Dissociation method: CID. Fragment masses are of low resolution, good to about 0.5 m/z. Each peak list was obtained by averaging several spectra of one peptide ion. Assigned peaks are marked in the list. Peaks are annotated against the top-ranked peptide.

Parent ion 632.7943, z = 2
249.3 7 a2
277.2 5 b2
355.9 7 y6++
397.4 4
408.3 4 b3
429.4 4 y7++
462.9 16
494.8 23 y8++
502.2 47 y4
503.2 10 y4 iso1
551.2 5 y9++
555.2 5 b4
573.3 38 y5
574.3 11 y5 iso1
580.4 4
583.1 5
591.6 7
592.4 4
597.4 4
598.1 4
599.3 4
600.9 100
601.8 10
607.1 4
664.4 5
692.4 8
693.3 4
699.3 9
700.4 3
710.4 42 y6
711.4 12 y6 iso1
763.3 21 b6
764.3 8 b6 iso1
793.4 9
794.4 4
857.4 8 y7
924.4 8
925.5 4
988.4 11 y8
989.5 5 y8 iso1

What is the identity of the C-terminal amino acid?
R, arginine.

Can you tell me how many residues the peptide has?
Residue count: 10.

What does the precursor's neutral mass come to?
Multiplying (m/z − 1.00728) by 2 gives a neutral mass of 1263.574 Da.

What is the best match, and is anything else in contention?
YIMM(ox)HAPTER
Chance of being right: 98%
Close rivals: none in contention

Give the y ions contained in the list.
y4, y5, y6, y7, y8 and y9.

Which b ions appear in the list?
b2, b3, b4 and b6.

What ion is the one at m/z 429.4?
m/z 429.4 represents y7++, namely the last 7 residues (MHAPTER), charge 2+.

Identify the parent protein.
ATP phosphoribosyltransferase (hisG, P60757), residues 228 to 237.